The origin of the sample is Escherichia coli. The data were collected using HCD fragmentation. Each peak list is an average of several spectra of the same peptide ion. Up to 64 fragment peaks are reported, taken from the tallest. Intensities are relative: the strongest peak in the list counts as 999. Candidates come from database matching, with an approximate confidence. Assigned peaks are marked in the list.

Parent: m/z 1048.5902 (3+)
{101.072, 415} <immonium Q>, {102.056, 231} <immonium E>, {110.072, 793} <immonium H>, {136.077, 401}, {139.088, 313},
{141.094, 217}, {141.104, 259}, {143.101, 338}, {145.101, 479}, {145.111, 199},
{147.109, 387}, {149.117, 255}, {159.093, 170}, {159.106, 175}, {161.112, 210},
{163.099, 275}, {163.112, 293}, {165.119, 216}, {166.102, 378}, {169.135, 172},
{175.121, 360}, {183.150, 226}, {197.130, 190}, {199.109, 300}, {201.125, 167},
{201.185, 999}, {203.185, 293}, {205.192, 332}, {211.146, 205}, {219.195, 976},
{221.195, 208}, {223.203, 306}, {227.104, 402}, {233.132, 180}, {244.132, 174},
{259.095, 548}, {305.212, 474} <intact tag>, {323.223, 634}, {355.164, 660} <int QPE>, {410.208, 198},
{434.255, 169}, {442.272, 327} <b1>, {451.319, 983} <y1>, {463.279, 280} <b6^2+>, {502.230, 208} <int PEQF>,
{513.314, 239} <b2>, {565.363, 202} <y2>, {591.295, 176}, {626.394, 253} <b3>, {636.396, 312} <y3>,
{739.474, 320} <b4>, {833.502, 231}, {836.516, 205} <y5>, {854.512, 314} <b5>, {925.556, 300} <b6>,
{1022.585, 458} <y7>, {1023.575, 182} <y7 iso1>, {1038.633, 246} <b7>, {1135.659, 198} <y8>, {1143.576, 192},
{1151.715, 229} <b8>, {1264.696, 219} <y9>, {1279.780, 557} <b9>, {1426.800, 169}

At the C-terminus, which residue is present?
The residue is lysine (K).

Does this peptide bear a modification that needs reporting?
Yes, it has an iTRAQ 8-plex tag on the N-terminus, deamidation on N5 and an iTRAQ 8-plex tag on K23.

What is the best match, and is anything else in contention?
[+304.2054]-HALLN[+0.9840]AILQPEQFVEIGESLANK[+304.2054], secure

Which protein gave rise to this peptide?
Formate dehydrogenase-O major subunit (fdoG, P32176), residues 908 to 930.

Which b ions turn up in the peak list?
b1, b2, b3, b4, b5, b6, b7, b8 and b9.

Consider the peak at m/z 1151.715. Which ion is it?
The ion b8 accounts for m/z 1151.715: the first 8 residues (HALLNAIL), charge 1+.

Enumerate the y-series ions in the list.
y1, y2, y3, y5, y7, y8 and y9.